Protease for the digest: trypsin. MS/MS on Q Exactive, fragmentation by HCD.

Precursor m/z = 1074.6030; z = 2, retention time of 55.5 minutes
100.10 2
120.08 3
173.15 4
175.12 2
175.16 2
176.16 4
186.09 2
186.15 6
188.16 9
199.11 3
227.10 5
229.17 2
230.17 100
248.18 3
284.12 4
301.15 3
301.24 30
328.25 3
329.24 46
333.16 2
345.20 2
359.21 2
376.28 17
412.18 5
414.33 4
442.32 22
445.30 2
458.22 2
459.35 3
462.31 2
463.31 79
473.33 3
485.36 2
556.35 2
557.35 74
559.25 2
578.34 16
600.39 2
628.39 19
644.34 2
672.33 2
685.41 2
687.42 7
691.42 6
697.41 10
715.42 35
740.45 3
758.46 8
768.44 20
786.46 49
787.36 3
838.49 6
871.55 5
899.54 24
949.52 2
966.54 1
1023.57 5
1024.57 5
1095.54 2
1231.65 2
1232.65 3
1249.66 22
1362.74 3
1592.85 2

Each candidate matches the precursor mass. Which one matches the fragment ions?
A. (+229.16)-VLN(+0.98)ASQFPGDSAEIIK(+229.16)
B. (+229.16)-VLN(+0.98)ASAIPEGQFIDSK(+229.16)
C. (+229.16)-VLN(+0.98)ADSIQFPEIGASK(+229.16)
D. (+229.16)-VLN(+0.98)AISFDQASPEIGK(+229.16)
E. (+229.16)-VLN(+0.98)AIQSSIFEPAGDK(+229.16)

B, i.e. (+229.16)-VLN(+0.98)ASAIPEGQFIDSK(+229.16). Matched ions (b and y): 6 for A, 16 for B, 6 for C, 5 for D and 5 for E.

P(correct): 0.99
Annotated peaks: 120.08 immonium F; 186.09 internal-GQ; 199.11 internal-PE-CO; 227.10 internal-PE; 230.17 tag ion; 284.12 internal-PEG; 301.24 a1; 329.24 b1; 333.16 internal-GQF; 376.28 y1; 412.18 internal-PEGQ; 414.33 a2; 442.32 b2; 445.30 y2-H2O; 463.31 y2; 557.35 b3; 559.25 internal-PEGQF; 578.34 y3; 600.39 a4; 628.39 b4; 672.33 internal-PEGQFI; 687.42 a5; 691.42 y4; 697.41 b5-H2O; 715.42 b5; 758.46 a6; 768.44 b6-H2O; 786.46 b6; 838.49 y5; 871.55 a7; 899.54 b7; 949.52 y6-NH3; 966.54 y6; 1023.57 y7; 1024.57 y7 iso1; 1231.65 y9-H2O; 1232.65 y9-H2O iso1; 1249.66 y9; 1362.74 y10